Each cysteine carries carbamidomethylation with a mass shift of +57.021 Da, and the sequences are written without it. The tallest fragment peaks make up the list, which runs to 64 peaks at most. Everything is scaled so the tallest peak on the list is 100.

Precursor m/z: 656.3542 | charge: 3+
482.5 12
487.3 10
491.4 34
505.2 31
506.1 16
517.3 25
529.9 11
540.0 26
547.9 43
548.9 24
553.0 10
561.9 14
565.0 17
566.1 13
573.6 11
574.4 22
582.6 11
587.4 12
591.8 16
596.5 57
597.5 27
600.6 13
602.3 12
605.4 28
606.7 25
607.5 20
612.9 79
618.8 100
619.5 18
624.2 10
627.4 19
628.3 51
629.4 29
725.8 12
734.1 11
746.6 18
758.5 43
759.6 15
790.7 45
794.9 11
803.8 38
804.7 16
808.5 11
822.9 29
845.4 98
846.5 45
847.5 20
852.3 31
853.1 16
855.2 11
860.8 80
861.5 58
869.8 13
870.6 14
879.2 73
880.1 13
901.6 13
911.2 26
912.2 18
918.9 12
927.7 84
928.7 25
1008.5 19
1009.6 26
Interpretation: IPLVM(ox)HGTSGLSIQEIQK
Conf.: 0.90
Molecular formula: C86H147N23O27S; Share of listed intensity explained: 38%; Protein match: Fructose-bisphosphate aldolase (mhp589, Q5ZZW8); Taxon: Mesomycoplasma hyopneumoniae; Measured neutral mass: 1966.041 Da; Order not shown by the fragments: L3-G7, T8-G10, I13-Q14, I16-Q17
Peak assignments:
618.8 → y17+++
845.4 → y7
927.7 → y17++
879.2 → y16++
790.7 → b15++
846.5 → y7 isotope
758.5 → y6
505.2 → b10++
605.4 → b12++
1009.6 → b10
911.2 → b17++
517.3 → y4
759.6 → y6 isotope
561.9 → b11++
602.3 → y11++
725.8 → b14++

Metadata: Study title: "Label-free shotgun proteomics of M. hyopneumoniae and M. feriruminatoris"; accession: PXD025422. The study's record names Mesomycoplasma hyopneumoniae 232 and Mycoplasma feriruminatoris. Sample conditions: strain: 232; material: cells; medium: Hayflick medium without glucose with 0.5% sodium pyruvate; time: 48 h growth. The digesting enzyme was trypsin. The fragmentation method was CID, and the measurements were made on LTQ Orbitrap Velos. MS2 resolution: low (0.5 m/z tolerance).